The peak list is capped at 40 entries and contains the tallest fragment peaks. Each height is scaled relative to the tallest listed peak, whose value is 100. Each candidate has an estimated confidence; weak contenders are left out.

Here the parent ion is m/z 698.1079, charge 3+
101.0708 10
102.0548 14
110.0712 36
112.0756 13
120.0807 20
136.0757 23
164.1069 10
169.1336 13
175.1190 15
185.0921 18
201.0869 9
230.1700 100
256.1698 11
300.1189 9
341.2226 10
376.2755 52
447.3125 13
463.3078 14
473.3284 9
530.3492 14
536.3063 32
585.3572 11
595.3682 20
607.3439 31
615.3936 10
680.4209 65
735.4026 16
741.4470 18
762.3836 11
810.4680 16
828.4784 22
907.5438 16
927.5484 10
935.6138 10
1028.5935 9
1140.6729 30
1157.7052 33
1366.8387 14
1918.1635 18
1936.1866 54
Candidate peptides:
- (tmt)-AVK(tmt)REDLFIVSK(tmt) (prob. 90%)
Theoretical neutral mass: 2091.3024 Da
Mass error: -0.3 ppm
Share of listed intensity explained: 32%
Cleavages seen: 3 of 11
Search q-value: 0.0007
Precursor neutral mass: 2091.302 Da
Order taken from the database: A1-D6, L7-V10
Peak annotations:
102.05 imm E
120.08 imm F
230.17 intact tag
376.28 y1
463.31 y2
935.61 y6
1140.67 b6-NH3
1157.71 b6

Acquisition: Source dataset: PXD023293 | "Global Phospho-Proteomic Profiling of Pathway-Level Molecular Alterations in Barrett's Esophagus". Source organism: Homo sapiens. Sample details: material: esophageal biopsy; multiplexed: Barrett's esophagus, paired adjacent normal and non-Barrett's control biopsies. Peptides were produced with trypsin as the protease. Source instrument: Q Exactive HF-X. These are deconvoluted peaks, so an ion of higher charge, the precursor included, can appear at its 1+ m/z.